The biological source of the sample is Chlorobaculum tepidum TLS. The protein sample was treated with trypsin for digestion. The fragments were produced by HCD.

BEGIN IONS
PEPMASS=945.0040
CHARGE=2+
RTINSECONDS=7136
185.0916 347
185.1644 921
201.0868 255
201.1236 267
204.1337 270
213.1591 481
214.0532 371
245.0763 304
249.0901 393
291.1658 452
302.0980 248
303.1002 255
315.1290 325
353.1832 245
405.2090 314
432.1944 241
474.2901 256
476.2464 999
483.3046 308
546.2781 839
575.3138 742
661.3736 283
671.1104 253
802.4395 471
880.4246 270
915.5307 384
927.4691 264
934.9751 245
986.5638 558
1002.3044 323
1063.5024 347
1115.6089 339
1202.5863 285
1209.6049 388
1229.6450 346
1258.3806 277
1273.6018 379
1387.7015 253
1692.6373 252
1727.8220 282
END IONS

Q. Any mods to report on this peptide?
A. The answer is no.

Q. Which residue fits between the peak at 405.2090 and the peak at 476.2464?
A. gap=71.0374; residue=alanine (A); residue mass=71.0371

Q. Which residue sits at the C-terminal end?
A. Lysine, i.e. K.

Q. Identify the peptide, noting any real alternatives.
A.
1. VLSTTSANEAINIVANSGK (prob. 99%)

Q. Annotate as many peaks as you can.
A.
y5+: 476.2464
a2+: 185.1644
y6+: 575.3138
y10+: 986.5638
b2+: 213.1591
y8+: 802.4395
y3+: 291.1658
y9+: 915.5307
y12+: 1229.6450
y11+: 1115.6089
internal ANE: 315.1290
y4+: 405.2090
y2+: 204.1337
internal LS: 201.1236
internal EA: 201.0868

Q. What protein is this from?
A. histidine kinase (CT0531, Q8KF01), residues 603 to 621.

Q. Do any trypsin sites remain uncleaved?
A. No site was missed.